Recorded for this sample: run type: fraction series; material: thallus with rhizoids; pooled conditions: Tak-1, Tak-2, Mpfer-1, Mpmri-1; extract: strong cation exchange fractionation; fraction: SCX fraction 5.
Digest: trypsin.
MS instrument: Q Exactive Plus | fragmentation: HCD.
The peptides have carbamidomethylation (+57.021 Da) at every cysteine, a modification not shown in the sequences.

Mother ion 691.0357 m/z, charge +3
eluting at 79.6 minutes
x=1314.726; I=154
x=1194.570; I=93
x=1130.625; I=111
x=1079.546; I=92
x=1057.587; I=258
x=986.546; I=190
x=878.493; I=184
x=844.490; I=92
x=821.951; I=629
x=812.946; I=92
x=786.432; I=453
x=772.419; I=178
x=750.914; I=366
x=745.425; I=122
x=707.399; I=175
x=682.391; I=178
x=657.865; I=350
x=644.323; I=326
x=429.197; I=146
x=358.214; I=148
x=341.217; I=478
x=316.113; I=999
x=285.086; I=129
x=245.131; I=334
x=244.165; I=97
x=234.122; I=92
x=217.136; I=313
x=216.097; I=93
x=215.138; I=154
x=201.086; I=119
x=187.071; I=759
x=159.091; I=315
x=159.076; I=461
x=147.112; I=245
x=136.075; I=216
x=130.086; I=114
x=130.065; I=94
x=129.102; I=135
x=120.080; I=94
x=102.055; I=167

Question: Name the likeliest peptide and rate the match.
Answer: DAEIAASVGSLATLKPEAAEK, firm

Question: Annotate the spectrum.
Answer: 102.055 is imm. E, 129.102 is y1-H2O, 130.086 is y1-NH3, 147.112 is y1, 159.076 is a2, 187.071 is b2, 201.086 is int AE, 215.138 is int TL, 316.113 is b3, 429.197 is b4, 644.323 is y6, 657.865 is y13^2, 707.399 is y14^2, 750.914 is y15^2, 772.419 is y7, 786.432 is y16^2, 812.946 is y17-H2O^2, 821.951 is y17^2, 878.493 is y18^2, 986.546 is y9, 1057.587 is y10, 1314.726 is y13

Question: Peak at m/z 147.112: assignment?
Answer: The peak at m/z 147.112 is y1: the last residue (K), charge 1+.

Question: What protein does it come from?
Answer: DNA helicase (AXG93_2318s1130, A0A176VR81), residues 39 to 59; the same sequence is also encoded elsewhere (other genes: 1).

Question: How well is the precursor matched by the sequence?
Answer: Calculated m/z 691.0354 implies an error of +0.4 ppm.

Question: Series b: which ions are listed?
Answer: b2, b3 and b4.